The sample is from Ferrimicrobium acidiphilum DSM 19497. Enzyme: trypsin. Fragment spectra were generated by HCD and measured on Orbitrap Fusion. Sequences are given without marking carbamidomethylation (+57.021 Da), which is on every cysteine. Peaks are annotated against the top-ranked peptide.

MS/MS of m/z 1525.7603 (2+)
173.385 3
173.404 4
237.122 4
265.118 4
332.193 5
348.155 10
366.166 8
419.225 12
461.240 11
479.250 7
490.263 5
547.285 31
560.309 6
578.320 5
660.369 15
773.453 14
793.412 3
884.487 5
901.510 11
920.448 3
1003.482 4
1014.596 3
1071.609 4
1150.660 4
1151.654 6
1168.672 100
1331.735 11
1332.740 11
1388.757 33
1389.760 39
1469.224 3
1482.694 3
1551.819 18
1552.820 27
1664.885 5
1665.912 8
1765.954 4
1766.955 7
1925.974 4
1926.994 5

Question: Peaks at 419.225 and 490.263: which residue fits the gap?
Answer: It works out to 71.038, which fits alanine (A) (residue mass 71.037).

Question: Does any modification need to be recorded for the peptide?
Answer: No, nothing to report.

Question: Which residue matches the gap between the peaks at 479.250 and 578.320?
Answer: The difference is 99.070, which corresponds to valine (V), residue mass 99.068.

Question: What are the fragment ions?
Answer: 237.122 -> a(2), 265.118 -> b(2), 332.193 -> y(3), 348.155 -> b(3)-H2O, 366.166 -> b(3), 419.225 -> y(4), 461.240 -> b(4)-H2O, 479.250 -> b(4), 490.263 -> y(5), 547.285 -> y(6), 560.309 -> b(5)-H2O, 578.320 -> b(5), 660.369 -> y(7), 773.453 -> y(8), 793.412 -> b(7), 884.487 -> y(9)-NH3, 901.510 -> y(9), 1014.596 -> y(10), 1071.609 -> y(11), 1150.660 -> y(12)-H2O, 1151.654 -> y(12)-NH3, 1168.672 -> y(12), 1331.735 -> y(13), 1332.740 -> y(13) isotope, 1388.757 -> y(14), 1389.760 -> y(14) isotope, 1482.694 -> b(14)-NH3, 1551.819 -> y(15), 1552.820 -> y(15) isotope, 1765.954 -> y(17), 1766.955 -> y(17) isotope, 1925.974 -> y(18), 1926.994 -> y(18) isotope

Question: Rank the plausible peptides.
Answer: TYTLVNTGSTSCTLYGYPGLQLLGASGQK
Estimated confidence: 99%

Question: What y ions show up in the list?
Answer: y3, y4, y5, y6, y7, y8, y9, y10, y11, y12, y13, y14, y15, y17 and y18.

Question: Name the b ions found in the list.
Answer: b2, b3, b4, b5 and b7.

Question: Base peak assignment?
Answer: The peak at m/z 1168.672 is assigned to y(12), which represents the last 12 residues (PGLQLLGASGQK), charge 1+.